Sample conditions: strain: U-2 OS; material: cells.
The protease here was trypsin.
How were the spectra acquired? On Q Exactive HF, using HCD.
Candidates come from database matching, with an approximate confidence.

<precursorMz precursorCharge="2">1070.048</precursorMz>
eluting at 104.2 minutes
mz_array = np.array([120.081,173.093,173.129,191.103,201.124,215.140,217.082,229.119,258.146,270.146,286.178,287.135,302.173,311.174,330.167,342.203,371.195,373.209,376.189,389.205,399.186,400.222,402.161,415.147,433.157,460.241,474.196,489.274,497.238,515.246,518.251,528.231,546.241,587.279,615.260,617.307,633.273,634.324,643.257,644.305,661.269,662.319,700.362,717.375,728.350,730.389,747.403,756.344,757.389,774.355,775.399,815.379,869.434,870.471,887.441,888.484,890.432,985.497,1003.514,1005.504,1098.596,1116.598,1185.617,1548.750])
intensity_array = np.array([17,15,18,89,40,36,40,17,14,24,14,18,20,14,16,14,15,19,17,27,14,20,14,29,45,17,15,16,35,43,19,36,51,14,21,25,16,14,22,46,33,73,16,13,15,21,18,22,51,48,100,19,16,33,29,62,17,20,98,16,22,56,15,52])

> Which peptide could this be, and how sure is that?
LGSAADFLLDISETDLSSLTA, near certain, 99%

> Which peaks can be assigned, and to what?
120.081 [imm. F], 173.093 [y2-H2O], 173.129 [int. IS-CO], 191.103 [y2], 201.124 [int. IS], 215.140 [int. LT], 217.082 [int. SE], 229.119 [int. LD], 258.146 [b3], 286.178 [y3-H2O], 287.135 [int. GSAA], 302.173 [int. SLT], 311.174 [b4-H2O], 330.167 [int. ISE], 342.203 [int. LLD], 373.209 [y4-H2O], 376.189 [int. DFL], 389.205 [int. SSLT], 400.222 [b5], 433.157 [int. SETD], 460.241 [y5-H2O], 489.274 [int. DFLL], 497.238 [b6-H2O], 515.246 [b6], 634.324 [a7], 644.305 [b7-H2O], 662.319 [b7], 747.403 [a8], 757.389 [b8-H2O], 775.399 [b8], 870.471 [b9-H2O], 888.484 [b9], 985.497 [b10-H2O], 1003.514 [b10], 1098.596 [b11-H2O], 1116.598 [b11], 1185.617 [b12-H2O], 1548.750 [b15]

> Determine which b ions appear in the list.
b3, b5, b6, b7, b8, b9, b10, b11 and b15.

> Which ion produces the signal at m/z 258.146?
mz=258.146; ion=b3; description=the first 3 residues (LGS), charge 1+

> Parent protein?
Filamin-B (FLNB, O75369), residues 1920 to 1940.

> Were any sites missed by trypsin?
Zero missed sites.